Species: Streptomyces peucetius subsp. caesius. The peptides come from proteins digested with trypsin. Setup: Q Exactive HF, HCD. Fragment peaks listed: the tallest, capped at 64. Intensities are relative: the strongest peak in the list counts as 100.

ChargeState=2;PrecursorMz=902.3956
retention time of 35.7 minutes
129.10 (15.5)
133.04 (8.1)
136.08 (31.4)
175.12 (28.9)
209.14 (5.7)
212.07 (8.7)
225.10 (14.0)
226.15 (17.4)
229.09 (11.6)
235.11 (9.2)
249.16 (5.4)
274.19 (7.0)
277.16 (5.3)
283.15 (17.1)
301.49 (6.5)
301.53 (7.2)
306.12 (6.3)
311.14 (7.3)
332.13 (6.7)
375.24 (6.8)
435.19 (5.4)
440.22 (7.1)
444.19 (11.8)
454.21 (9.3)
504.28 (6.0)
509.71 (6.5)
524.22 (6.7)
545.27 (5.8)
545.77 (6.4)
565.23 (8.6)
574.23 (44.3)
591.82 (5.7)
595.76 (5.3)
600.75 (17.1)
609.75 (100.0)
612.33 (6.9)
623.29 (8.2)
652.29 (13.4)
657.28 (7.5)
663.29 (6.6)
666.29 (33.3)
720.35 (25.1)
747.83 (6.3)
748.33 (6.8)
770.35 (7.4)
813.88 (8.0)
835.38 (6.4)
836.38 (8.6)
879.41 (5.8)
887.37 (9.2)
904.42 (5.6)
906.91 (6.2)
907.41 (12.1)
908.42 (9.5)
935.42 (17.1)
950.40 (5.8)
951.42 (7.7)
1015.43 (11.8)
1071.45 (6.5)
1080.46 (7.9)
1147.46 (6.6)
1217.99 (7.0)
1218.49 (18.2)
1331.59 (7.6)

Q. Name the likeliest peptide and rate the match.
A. HSEHATSHMEALYFSG
Probability correct: 0.99

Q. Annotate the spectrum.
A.
225.10: b2
663.29: b6
887.37: b8
444.19: b8(2+)
509.71: b9(2+)
1147.46: b10
574.23: b10(2+)
1218.49: b11
609.75: b11(2+)
1331.59: b12
666.29: b12(2+)
747.83: b13(2+)
435.19: b8-H2O(2+)
565.23: b10-H2O(2+)
600.75: b11-H2O(2+)
235.11: int(FS)
249.16: int(LY-CO)
277.16: int(LY)
283.15: int(YF-CO)
311.14: int(YF)
332.13: int(MEA)
136.08: immonium Y
748.33: b13(2+)+i

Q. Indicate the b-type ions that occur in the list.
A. b2, b6, b8, b9, b10, b11, b12 and b13.